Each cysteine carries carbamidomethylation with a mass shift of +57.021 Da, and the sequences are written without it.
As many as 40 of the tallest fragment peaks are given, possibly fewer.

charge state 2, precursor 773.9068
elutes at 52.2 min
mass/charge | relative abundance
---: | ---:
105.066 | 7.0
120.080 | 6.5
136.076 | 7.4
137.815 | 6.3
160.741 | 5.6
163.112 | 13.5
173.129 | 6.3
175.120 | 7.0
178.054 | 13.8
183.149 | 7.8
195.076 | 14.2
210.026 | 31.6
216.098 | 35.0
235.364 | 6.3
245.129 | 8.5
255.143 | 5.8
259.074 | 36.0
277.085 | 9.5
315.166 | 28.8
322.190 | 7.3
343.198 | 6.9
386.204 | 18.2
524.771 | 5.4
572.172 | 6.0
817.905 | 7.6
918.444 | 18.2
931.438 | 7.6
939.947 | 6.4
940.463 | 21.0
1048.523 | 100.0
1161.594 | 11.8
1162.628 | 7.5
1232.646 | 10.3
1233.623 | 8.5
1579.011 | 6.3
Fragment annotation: Imm-F at 120.080, y1 at 175.120, b2 at 216.098, b3 at 315.166, y2 at 322.190, b4 at 386.204, y9(2+) at 524.771, y9 at 1048.523, y11 at 1232.646
Peptide call: SQVALPAQGMIEFR, 90%
Modifications: none
Elemental formula: C68H111N19O20S
Calculated monoisotopic mass: 1545.7973 Da
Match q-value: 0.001
Precursor neutral mass: 1545.799 Da

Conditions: The digest was prepared with trypsin. MS2 spectra: HCD, acquired on Q Exactive.